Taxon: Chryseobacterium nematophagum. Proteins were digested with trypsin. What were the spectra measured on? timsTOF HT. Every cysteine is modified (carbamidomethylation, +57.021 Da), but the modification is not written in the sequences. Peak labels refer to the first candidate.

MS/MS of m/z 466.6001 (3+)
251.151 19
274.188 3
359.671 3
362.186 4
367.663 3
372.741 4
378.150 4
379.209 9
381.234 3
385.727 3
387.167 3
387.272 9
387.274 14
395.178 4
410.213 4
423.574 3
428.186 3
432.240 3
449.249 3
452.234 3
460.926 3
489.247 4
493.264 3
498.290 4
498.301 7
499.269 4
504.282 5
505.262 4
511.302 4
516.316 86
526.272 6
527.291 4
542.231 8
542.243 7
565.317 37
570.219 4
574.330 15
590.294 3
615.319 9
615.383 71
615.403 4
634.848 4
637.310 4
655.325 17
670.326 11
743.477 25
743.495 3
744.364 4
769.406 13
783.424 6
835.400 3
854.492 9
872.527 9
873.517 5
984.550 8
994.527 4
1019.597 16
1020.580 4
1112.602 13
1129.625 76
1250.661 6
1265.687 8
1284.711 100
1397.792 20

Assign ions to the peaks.
- 274.188: y2 +VR
- 387.272: y3 +I
- 516.316: y4 +E
- 615.383: y5 +V
- 743.477: y6 +K
- 872.527: y7 +E
- 1019.597: y8 +F
- 574.330: y9^2+ +Q
- 1284.711: y10 +H
- 251.151: b2 +LH
- 379.209: b3 +Q
- 526.272: b4 +F
- 655.325: b5 +E
- 783.424: b6 +K
- 498.301: y4-H2O
- 1129.625: y9-H2O
- 565.317: y9-H2O^2+
- 362.186: b3-NH3
- 637.310: b5-H2O
- 460.926: prec-NH3^3+
- 1397.792: prec
- 504.282: internal-FEKV

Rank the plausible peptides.
1. LHQFEKVEIVR (prob. 0.99)